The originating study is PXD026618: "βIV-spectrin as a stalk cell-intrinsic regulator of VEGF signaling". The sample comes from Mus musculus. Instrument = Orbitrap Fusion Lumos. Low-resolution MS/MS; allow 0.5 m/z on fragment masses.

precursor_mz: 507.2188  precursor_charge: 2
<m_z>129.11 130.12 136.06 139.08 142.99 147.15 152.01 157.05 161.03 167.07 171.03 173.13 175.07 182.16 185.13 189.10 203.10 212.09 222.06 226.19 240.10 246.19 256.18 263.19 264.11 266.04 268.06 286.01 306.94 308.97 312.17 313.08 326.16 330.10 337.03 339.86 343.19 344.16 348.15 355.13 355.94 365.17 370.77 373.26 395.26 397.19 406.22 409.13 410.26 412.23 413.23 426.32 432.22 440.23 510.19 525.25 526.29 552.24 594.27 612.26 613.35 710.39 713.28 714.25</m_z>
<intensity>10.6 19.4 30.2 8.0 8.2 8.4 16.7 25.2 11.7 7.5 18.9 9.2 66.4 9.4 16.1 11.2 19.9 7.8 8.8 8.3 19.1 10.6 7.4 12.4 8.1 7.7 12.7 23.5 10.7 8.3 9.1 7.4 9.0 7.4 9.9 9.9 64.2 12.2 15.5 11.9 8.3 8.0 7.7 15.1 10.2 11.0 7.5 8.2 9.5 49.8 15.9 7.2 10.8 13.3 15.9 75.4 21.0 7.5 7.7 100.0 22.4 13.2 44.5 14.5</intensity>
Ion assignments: y2 +AR at 246.19, y3 +P at 343.19, y4 +S[Phospho] at 510.19, y5²⁺ +L at 312.17, y6 +S at 710.39, y7²⁺ +T at 406.22, b2 +DS at 203.10, y1-H2O at 157.05, y3-NH3 at 326.16, y4-H3PO4 at 412.23, y5-H3PO4 at 525.25, y6-H3PO4 at 612.26, y7-H3PO4 at 713.28, b2-H2O at 185.13, b3-H2O at 286.01, y1 or a2 at 175.07, y4-H3PO4 iso1 at 413.23, y5-H3PO4 iso1 at 526.29, y6-H3PO4 iso1 at 613.35, y7-H3PO4 iso1 at 714.25
Best candidate: DSTSLS[Phospho]PAR - 99%
Mods: phosphorylation on S6 | Elemental formula: C37H65N12O19P | Calculated monoisotopic mass: 1012.4227 Da | Mass error: +0.4 ppm | Intensity explained: 57% | Bonds covered: 6 of 8 | Protein's organism: Mus musculus